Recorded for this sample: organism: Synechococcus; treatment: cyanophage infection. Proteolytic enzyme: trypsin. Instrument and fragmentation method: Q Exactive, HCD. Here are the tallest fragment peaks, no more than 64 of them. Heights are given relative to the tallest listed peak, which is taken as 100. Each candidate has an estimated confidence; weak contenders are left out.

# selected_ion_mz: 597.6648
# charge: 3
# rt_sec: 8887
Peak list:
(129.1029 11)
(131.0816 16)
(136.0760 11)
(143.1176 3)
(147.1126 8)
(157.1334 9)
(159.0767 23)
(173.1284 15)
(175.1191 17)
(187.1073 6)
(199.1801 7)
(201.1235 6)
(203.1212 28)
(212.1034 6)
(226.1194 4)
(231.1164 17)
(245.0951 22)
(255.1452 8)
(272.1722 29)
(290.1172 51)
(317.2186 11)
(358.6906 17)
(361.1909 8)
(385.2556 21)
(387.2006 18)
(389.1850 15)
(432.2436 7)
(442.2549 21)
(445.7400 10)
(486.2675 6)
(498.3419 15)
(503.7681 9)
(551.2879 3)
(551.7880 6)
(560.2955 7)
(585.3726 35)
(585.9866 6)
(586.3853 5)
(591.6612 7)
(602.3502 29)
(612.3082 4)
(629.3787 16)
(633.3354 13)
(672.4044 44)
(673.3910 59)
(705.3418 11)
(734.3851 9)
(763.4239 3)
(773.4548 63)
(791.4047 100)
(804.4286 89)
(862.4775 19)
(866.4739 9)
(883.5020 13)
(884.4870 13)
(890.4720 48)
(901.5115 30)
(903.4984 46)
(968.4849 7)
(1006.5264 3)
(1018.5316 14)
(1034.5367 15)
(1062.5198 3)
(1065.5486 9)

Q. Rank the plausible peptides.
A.
#1 RIESFTGVQTSSLLPR	0.99

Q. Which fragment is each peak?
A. b7 (791.4047), y7 (773.4548), b8 (890.4720), y6 (672.4044), y5 (585.3726), y8 (901.5115), y2 (272.1722), internal TG (159.0767), y3 (385.2556), y8-H2O++ (442.2549), a8 (862.4775), b7-H2O++ (387.2006), b6-H2O++ (358.6906), y1 (175.1191), internal TG-CO (131.0816), y4 (498.3419), internal SL-CO (173.1284), b9 (1018.5316), y8-H2O (883.5020), y8-NH3 (884.4870), b5 (633.3354), b8++ (445.7400), b6 (734.3851), y2-NH3 (255.1452), p-H2O+++ (591.6612), b10++ (560.2955), internal SL (201.1235), b4 (486.2675), b10-H2O++ (551.2879)

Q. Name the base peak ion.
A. Assignment for m/z 791.4047: b7, i.e. the first 7 residues (RIESFTG), charge 1+.

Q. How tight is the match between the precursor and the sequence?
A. The theoretical value, m/z 597.6635, yields a relative error of +2.2 ppm.